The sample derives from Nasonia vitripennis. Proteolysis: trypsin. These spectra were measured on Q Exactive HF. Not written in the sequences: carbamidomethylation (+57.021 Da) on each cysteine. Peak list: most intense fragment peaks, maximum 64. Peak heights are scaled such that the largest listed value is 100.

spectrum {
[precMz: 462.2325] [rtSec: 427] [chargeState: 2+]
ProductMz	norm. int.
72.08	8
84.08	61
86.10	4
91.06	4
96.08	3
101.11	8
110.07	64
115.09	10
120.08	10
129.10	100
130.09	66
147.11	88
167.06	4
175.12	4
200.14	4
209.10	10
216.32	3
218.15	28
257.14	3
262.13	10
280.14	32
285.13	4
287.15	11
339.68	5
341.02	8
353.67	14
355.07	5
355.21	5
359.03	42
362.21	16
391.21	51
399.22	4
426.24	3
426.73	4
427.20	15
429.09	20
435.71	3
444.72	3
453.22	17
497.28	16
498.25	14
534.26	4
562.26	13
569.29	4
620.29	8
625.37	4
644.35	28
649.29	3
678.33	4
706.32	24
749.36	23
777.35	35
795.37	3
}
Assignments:
129.10  y1-H2O
147.11  y1
130.09  y1-NH3
84.08  imm K-NH3
777.35  b7
218.15  y2
706.32  b6
749.36  a7
453.22  prec-H2O++
362.21  y4
562.26  b4
287.15  b2-NH3
120.08  imm F
620.29  y6
101.11  imm K
200.14  y2-H2O
649.29  b5
Possible sequences:
* FREESGAK: very strong, 99%
PTMs: none | Chemical formula: C39H62N12O14 | Calculated mass: 922.4508 Da | Precursor error: -0.4 ppm | Matched intensity: 55% | Neutral mass: 922.450 Da | Order not shown by the fragments: F1-R2